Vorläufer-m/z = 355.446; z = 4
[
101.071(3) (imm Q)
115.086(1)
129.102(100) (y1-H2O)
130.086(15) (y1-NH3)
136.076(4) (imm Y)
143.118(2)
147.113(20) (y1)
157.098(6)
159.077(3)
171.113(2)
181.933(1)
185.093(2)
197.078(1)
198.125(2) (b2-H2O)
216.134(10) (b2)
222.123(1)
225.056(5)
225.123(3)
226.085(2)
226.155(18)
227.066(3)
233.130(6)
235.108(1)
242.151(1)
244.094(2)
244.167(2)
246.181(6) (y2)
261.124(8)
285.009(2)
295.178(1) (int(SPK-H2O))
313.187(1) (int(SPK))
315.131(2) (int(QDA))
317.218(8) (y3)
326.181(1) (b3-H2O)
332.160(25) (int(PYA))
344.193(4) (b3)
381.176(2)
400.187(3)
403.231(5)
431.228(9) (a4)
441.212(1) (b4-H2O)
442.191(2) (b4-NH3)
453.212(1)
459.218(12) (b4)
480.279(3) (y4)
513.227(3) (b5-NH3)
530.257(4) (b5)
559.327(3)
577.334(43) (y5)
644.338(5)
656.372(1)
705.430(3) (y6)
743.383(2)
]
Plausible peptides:
- SKQDASPKPYAVK [0.99]
Theoretical neutral mass: 1417.7565 Da
Cleavages seen: 10 of 12
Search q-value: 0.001
Neutral mass: 1417.755 Da
Order not shown by the fragments: S1-K2, S6-P7

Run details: The sample is from Saccharomyces cerevisiae. enzyme=trypsin. MS used: Q Exactive HF. The software merged each recognised isotope cluster into one peak at charge 1.